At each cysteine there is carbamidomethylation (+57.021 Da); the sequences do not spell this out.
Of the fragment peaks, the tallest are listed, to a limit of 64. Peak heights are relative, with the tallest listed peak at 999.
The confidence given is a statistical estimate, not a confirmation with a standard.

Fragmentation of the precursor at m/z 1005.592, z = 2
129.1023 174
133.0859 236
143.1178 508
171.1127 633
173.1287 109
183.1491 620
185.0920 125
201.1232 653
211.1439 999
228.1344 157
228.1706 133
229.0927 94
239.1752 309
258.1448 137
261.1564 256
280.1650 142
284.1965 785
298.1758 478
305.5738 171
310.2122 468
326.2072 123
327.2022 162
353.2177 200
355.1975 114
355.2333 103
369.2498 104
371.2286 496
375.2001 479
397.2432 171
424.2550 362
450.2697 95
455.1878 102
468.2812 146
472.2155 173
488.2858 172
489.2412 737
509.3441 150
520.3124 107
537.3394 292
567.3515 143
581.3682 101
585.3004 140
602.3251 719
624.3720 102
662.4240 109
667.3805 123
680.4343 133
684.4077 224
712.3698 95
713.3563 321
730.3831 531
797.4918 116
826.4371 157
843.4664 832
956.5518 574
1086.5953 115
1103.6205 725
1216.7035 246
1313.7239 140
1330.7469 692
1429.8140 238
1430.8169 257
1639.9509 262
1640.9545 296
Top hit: GLLSPLVNLFILQLNNNK (high, 99%)
Mods: none
Cleavages seen: 15 of 17
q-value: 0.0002
Protein match: Chondroadherin (Chad, O55226)
Position in protein: 140-157
Species: Mus musculus
Neutral mass: 2009.169 Da
Interpreted peaks:
internal PL 211.1439
y7 843.4664
b3 284.1965
y4 489.2412
y9 1103.6205
y5 602.3251
y11 1330.7469
internal LS 201.1232
b2 171.1127
internal PL-CO 183.1491
y8 956.5518
y6 730.3831
a2 143.1178
b4 371.2286
y3 375.2001
internal LSP 298.1758
internal PLV 310.2122
internal PLVN 424.2550
y6-NH3 713.3563
y14 isotope 1640.9545
internal PLVNL 537.3394
y14 1639.9509
y12 isotope 1430.8169
y2 261.1564
y10 1216.7035
y12 1429.8140
internal PLVNLF 684.4077
b4-H2O 353.2177
y1-H2O 129.1023
y4-NH3 472.2155
internal NLFI 488.2858
internal SPLV 397.2432
internal LVN 327.2022
internal NL 228.1344
y7-NH3 826.4371
b5 468.2812
internal LSP-H2O 280.1650
y11-NH3 1313.7239
y5-NH3 585.3004
b7 680.4343
internal SP 185.0920
y9-NH3 1086.5953
b7-H2O 662.4240
internal LS-CO 173.1287
internal ILQ 355.2333
b6 581.3682
b5-H2O 450.2697
internal NN 229.0927

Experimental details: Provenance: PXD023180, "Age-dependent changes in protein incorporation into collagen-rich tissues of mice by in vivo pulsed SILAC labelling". Species of origin: Mus musculus. The sample: treatment: pulsed SILAC heavy lysine diet. Digestion was done with trypsin. Note that fragmentation was by HCD.